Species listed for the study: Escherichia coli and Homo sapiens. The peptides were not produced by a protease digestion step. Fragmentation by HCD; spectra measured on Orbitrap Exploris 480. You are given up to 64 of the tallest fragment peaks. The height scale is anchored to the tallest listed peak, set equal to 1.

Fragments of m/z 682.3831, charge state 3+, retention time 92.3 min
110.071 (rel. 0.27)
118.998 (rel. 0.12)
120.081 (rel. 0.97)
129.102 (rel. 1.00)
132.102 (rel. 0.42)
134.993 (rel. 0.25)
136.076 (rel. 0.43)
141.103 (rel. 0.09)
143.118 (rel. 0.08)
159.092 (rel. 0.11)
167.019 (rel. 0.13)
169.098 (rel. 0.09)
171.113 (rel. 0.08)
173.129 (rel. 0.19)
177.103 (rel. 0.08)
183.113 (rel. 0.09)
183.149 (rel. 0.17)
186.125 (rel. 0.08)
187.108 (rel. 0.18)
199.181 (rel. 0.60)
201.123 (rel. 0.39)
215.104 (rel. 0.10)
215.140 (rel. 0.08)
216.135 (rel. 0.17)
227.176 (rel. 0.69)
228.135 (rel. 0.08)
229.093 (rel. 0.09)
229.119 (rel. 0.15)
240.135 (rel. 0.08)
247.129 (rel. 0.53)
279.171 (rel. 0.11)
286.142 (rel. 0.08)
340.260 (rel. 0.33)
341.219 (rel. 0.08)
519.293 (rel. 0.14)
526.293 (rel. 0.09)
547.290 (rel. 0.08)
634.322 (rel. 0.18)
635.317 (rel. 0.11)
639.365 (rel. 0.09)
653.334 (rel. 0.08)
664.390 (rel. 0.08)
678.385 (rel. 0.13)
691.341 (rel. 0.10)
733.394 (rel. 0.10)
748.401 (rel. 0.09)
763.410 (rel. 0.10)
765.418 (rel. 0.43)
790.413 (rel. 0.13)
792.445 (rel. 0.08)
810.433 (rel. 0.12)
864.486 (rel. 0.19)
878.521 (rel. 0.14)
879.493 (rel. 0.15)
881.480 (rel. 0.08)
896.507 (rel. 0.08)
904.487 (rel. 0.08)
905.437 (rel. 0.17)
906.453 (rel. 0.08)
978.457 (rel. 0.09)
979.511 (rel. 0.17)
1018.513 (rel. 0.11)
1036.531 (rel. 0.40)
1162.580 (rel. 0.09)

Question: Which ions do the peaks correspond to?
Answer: 132.10 (y1), 247.13 (y2), 678.39 (y6), 765.42 (y7), 864.49 (y8), 979.51 (y9), 1036.53 (y10), 227.18 (b2), 340.26 (b3), 229.12 (y2-H2O), 1018.51 (y10-H2O), 879.49 (b9-NH3), 199.18 (a2), 143.12 (internal-LG-CO), 169.10 (internal-VS-H2O), 171.11 (internal-LG), 173.13 (internal-SL-CO), 183.11 (internal-SL-H2O), 186.13 (internal-KG), 187.11 (internal-VS), 201.12 (internal-SL), 215.10 (internal-DV), 216.14 (internal-SK), 228.14 (internal-IN), 229.09 (internal-NN), 286.14 (internal-LGD), 341.22 (internal-LIN), 120.08 (imm F)

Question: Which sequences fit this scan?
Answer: LLLINNAGSLGDVSKGFVDL
Certainty: 99%
Other possibilities: none

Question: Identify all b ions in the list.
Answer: b2 and b3.

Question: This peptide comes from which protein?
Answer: Sepiapterin reductase (SPR, P35270, Homo sapiens), residues 95 to 114.

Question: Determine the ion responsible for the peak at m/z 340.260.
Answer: The ion at m/z 340.260 is b3, corresponding to the first 3 residues (LLL), charge 1+.

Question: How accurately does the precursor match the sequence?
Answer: Using the theoretical m/z of 682.3808, one obtains an error of +3.4 ppm.